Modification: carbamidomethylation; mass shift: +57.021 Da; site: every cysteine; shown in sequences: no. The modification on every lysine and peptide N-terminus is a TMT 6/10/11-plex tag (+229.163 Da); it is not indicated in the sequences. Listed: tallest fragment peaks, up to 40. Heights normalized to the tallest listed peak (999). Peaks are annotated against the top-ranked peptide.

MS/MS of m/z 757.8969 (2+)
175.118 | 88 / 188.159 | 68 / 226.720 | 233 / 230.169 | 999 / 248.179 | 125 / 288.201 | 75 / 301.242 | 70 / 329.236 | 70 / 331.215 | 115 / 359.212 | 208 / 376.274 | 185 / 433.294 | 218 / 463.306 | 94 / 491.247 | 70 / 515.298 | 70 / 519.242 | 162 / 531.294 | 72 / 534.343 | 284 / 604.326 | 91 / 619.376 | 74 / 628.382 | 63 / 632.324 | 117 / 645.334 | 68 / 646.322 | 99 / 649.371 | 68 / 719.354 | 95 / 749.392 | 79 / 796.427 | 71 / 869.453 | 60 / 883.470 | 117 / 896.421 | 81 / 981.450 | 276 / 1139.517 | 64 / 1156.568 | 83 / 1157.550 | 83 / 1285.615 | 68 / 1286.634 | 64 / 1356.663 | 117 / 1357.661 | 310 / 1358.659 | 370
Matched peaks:
ion	m/z
whole tag	230.169
a1	331.215
b1	359.212
y1	376.274
y2	463.306
a2	491.247
b2	519.242
y3	534.343
a3	604.326
b3	632.324
y4	649.371
b4	719.354
y6	883.470
b6	981.450
b8	1139.517
Call: ECLSFDASK
Probability correct: 99%
Other candidates: none
PTMs: only the fixed ones
Calculated mass: 1513.7852 Da
Error: -3.9 ppm
Share of listed intensity explained: 51%
Bond coverage: 8 of 8
Measured neutral mass: 1513.779 Da
Order not fixed by the main ion series: none

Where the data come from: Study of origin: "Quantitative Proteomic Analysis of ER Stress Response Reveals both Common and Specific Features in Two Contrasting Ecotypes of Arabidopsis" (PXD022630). Taxonomy: Arabidopsis thaliana. Sample conditions: material: whole seedlings. Protein digestion was performed with trypsin. Recorded with HCD fragmentation (instrument: Q Exactive).